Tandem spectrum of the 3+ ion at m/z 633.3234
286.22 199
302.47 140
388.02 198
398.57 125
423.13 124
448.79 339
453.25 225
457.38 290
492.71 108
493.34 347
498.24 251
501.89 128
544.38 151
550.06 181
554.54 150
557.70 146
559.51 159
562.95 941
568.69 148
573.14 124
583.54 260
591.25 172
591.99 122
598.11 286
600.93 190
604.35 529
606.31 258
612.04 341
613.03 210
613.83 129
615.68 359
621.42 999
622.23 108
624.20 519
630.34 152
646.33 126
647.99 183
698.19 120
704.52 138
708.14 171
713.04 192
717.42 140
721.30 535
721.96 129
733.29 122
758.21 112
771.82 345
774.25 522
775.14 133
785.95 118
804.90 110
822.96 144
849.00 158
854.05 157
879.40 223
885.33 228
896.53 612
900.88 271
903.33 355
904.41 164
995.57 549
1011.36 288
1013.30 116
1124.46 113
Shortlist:
* IGDFGLATKVEYDGERK - 85%
Calculated monoisotopic mass: 1896.9581 Da
Mass error: -5.1 ppm
Backbone bonds with an ion: 4 of 16
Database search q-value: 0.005
Source protein: Serine/threonine-protein kinase PLK1 (PLK1, P53350)
Protein positions: 192-208
Protein's organism: Homo sapiens
Neutral mass: 1896.948 Da
Residues whose order the peaks leave open: I1-D3, F4-K9, E11-Y12, D13-K17
Assigned peaks:
y5 604.35
y7 896.53
y7(2+) 448.79
y8 995.57
y8(2+) 498.24
b3 286.22
b9 903.33
b10(2+) 501.89
b12(2+) 647.99
y7-NH3 879.40
b9 13C 904.41

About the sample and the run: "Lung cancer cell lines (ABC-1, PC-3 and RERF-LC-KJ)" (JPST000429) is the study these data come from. The sample is from Homo sapiens. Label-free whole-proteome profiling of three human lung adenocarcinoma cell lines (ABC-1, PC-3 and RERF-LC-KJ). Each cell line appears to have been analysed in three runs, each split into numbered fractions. Recorded for this sample: strain: RERF-LC-KJ; material: cells; health: lung adenocarcinoma. For digestion, trypsin was used. Fragment spectra were generated by CID and measured on LTQ Orbitrap. Fragment m/z values are accurate only to about 0.5.